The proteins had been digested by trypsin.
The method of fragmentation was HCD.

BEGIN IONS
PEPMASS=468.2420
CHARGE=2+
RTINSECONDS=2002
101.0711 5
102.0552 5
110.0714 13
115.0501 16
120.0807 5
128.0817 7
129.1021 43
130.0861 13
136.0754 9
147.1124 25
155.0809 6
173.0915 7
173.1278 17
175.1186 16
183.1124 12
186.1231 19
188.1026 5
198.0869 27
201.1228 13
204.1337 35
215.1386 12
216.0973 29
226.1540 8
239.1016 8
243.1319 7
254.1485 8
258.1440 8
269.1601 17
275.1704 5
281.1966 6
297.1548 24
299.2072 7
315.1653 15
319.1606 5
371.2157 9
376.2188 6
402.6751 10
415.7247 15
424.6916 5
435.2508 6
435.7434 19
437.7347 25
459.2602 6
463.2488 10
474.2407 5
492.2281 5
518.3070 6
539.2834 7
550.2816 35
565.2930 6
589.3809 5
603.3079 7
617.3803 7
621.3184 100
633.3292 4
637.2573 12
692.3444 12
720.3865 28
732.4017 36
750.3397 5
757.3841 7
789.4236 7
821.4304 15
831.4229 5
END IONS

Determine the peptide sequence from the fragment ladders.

Precursor m/z = 468.2420, charge = 2+, neutral mass = 934.469 Da.

For the y series, read from the C-terminus and start from water plus a proton (19.018):
y1 147.1124: +128.0946 = K
y2 275.1704: +128.0580 = Q
y3 376.2188: +101.0484 = T
y4 463.2488: +87.0300 = S
y5 550.2816: +87.0328 = S
y6 621.3184: +71.0368 = A
y7 720.3865: +99.0681 = V
y8 821.4304: +101.0439 = T
How far from the last y ion to MH+? 114.05 = maybe N, or G + G

b series, N-terminal residue first, counted from a proton (1.007):
b? 115.0501: +114.0428 = maybe N, or G + G
b? 216.0973: +101.0472 = T
b? 315.1653: +99.0680 = V

Putting the steps together: (114.0428 Da)TVASSTQK. This is not a full sequence.

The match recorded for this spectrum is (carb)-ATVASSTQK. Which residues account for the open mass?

Gap 114.0428 -> (carb)-A (114.043)
Peptide mass: 934.472 Da (calculated).

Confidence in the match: near certain
Peak annotations:
imm. Q: 101.0711
b1: 115.0501
y1-H2O: 129.1021
y1-NH3: 130.0861
y1: 147.1124
internal TV-CO: 173.1278
internal TV-H2O: 183.1124
a2: 188.1026
b2-H2O: 198.0869
internal TV: 201.1228
b2: 216.0973
y2-NH3: 258.1440
y2: 275.1704
b3-H2O: 297.1548
b3: 315.1653
y3: 376.2188
y4: 463.2488
y5: 550.2816
y6-H2O: 603.3079
y6: 621.3184
y7: 720.3865
y8: 821.4304